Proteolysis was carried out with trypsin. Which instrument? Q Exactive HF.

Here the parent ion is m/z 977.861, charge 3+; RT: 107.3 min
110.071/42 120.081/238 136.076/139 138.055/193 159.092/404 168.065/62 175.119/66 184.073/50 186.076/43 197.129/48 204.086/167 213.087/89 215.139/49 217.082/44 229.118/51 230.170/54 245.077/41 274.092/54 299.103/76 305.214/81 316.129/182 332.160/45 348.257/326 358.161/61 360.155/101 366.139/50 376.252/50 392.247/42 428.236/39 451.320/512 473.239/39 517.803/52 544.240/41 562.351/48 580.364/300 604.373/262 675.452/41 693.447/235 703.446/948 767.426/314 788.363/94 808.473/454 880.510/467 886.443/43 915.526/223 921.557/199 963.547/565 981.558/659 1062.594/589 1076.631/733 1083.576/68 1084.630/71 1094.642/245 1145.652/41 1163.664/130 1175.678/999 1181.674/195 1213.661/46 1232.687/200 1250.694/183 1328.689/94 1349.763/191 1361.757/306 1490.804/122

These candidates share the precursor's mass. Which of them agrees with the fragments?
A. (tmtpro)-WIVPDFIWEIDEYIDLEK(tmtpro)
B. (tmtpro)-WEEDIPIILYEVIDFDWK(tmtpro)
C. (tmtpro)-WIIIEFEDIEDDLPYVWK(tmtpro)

A = (tmtpro)-WIVPDFIWEIDEYIDLEK(tmtpro). Tally of matched b and y ions: 15 for A, 1 for B and 2 for C.

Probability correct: 99%
Assigned peaks: imm(F) = 120.081, imm(Y) = 136.076, imm(W) = 159.092, int VP = 197.129, int PD = 213.087, int DE-CO = 217.082, int ID = 229.118, int DE = 245.077, intact tag = 305.214, int WE = 316.129, int EID = 358.161, int PDF = 360.155, y1 = 451.320, int PDFI = 473.239, int WEID = 544.240, y2-H2O = 562.351, y2 = 580.364, b2 = 604.373, a3 = 675.452, y3 = 693.447, b3 = 703.446, int PDFIWE = 788.363, y4 = 808.473, b5 = 915.526, y5 = 921.557, b6 = 1062.594, y6 = 1084.630, b7 = 1175.678, y7 = 1213.661, y8 = 1328.689, b8 = 1361.757, b9 = 1490.804